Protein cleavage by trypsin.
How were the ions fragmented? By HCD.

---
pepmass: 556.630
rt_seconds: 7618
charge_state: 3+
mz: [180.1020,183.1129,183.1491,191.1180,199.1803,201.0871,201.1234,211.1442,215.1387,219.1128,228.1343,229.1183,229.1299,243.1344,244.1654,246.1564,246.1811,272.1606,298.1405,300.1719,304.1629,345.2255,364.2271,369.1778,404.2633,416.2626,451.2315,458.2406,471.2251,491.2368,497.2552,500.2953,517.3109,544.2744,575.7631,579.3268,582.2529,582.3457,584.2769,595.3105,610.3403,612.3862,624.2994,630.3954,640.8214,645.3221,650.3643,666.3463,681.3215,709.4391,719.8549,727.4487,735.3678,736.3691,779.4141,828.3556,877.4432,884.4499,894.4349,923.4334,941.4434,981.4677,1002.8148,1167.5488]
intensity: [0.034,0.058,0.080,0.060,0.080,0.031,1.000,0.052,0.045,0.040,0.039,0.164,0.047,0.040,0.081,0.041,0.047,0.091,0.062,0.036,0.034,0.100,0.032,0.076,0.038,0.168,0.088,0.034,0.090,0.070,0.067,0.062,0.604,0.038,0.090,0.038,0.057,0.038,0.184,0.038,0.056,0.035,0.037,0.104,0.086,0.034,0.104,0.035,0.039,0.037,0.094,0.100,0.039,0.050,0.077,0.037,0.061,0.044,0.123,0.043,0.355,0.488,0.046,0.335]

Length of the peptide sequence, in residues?
A total of 15 residues.

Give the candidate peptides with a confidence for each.
LM(+15.99)VHISEDPLTAVAR (very strong, 99%)

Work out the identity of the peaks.
246.1564: y2 | 345.2255: y3 | 416.2626: y4 | 517.3109: y5 | 630.3954: y6 | 727.4487: y7 | 364.2271: y7²⁺ | 497.2552: b4 | 610.3403: b5 | 941.4434: b8 | 471.2251: b8²⁺ | 229.1299: y2-NH3 | 612.3862: y6-H2O | 709.4391: y7-H2O | 877.4432: b8-CH4SO | 923.4334: b8-H2O | 582.3457: a5 | 272.1606: int. TAV
Another precursor seems to contribute: DISAIWSDEAKFER (3+, m/z 556.27): 229.1183: b2 | 304.1629: y2 | 451.2315: y3 | 579.3268: y4 | 650.3643: y5 | 894.4349: y7 | 981.4677: y8 | 1167.5488: y9